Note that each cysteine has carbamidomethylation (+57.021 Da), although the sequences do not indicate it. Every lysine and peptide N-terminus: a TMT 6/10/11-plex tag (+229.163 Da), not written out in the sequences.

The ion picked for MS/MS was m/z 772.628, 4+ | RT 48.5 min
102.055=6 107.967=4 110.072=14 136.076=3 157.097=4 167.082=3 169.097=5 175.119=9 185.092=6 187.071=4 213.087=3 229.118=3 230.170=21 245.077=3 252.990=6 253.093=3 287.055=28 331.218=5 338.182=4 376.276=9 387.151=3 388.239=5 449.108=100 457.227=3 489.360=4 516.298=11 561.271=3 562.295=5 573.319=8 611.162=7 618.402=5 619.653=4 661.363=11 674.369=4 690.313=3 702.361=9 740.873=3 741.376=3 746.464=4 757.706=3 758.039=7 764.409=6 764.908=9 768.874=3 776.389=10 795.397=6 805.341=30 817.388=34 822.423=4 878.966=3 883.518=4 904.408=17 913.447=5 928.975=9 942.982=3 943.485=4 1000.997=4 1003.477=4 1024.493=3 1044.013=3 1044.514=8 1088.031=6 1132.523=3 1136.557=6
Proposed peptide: TGQGEDPSSDELDKEQHDVTNATR
Estimated confidence: high
PTMs: only the fixed ones; Molecular formula: C120[13C]8H205N35[15N]2O51; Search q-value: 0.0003; Observed mass: 3086.483 Da; Residues the ladder does not order: P7-S8, S9-D10, E11-D13, K14-Q16, T20-T23
What each peak is: 102.055 is E immonium | 110.072 is H immonium | 175.119 is y(1)+ | 230.170 is whole tag | 331.218 is b(1)+ | 387.151 is internal DPSS | 388.239 is b(2)+ | 457.227 is y(8)++ | 516.298 is b(3)+ | 562.295 is y(5)+ | 573.319 is b(4)+ | 661.363 is y(6)+ | 674.369 is a(5)+ | 702.361 is b(5)+ | 757.706 is y(18)+++ | 758.039 is y(18)+++ iso1 | 764.409 is y(11)++ | 764.908 is y(11)++ iso1 | 776.389 is y(7)+ | 817.388 is b(6)+ | 913.447 is y(8)+ | 942.982 is y(14)++ | 943.485 is y(14)++ iso1 | 1044.013 is y(16)++ | 1044.514 is y(16)++ iso1 | 1088.031 is b(16)++

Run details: Species of origin: Mus musculus. Conditions of this sample: material: CD4+ T cell blasts; extract: streptavidin affinity purification; mixed: p110δ-AviTag vs control pull-down, unstimulated vs TCR-stimulated. The enzyme used for digestion was trypsin. The instrument was Q Exactive Plus, and the fragmentation method was HCD.